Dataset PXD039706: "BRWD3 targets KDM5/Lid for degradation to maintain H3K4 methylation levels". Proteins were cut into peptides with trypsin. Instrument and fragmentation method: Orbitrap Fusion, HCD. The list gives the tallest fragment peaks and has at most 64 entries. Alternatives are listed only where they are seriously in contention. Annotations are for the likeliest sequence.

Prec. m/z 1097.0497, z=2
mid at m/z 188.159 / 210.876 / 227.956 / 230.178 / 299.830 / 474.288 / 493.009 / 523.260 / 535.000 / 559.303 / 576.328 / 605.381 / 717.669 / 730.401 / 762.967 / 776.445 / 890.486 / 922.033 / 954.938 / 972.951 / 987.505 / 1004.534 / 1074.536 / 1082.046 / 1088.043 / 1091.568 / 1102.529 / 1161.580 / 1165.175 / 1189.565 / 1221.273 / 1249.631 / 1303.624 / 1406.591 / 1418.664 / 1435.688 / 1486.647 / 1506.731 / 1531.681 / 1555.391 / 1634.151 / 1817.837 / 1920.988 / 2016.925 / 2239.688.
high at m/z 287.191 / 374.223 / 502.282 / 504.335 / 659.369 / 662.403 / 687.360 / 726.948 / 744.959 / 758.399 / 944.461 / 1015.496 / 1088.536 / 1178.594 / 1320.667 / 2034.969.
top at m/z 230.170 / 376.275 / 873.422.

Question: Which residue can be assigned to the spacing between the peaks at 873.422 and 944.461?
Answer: Observed 71.039, residue mass 71.037, matched to alanine (A).

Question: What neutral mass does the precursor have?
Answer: Multiplying (m/z − 1.00728) by 2 gives a neutral mass of 2192.085 Da.

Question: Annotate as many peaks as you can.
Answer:
y1 376.275
y2 504.335
y3 605.381
y4 662.403
y5 776.445
y6 890.486
y7 1004.534
y8 1091.568
y9 1178.594
y10 1249.631
y11 1320.667
y12 1435.688
y13 1506.731
b1 287.191
b2 374.223
b3 502.282
b4 559.303
b5 687.360
b6 758.399
b7 873.422
b8 944.461
b9 1015.496
b10 1102.529
b11 1189.565
b14 1531.681
b17 1817.837
y7-17 987.505
y8-17 1074.536
y9-17 1161.580
y12-17 1418.664
a3 474.288
a5 659.369
a6 730.401
parent-18^2 1088.043
parent-17^2 1088.536
intact tag 230.170

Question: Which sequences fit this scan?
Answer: [TMT6plex]-GSQGQADAASSNNNGTQK[TMT6plex]
Probability correct: 99%

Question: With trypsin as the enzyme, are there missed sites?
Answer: Zero.